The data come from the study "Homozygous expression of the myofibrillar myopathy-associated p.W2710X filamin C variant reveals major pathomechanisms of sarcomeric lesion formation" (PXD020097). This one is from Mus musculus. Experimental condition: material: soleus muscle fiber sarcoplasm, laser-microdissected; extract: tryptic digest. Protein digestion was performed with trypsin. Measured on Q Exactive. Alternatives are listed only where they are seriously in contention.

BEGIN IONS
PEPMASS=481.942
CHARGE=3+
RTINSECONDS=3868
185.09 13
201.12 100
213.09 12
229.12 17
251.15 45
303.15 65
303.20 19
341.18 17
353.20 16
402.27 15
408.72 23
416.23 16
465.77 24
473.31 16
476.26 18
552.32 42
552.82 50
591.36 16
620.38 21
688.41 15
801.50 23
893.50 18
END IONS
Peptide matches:
* KPDPLHQLVLHF (90%)
Elemental formula: C69H106N18O16 | Theoretical neutral mass: 1442.8034 Da | Backbone bonds with an ion: 5 of 11 | From protein: Ryanodine receptor 1 (Ryr1, E9PZQ0) | Residues: 3695-3706 | Organism: Mus musculus | Measured neutral mass: 1442.804 Da | Cleavage: one end was not made by the enzyme
Ions assigned: 303.15: y2+, 341.18: b3+, 408.72: b7++, 416.23: y3+, 476.26: p-NH3+++, 552.32: y9++, 552.82: y9++ iso1, 688.41: PLHQLV internal, 893.50: y7+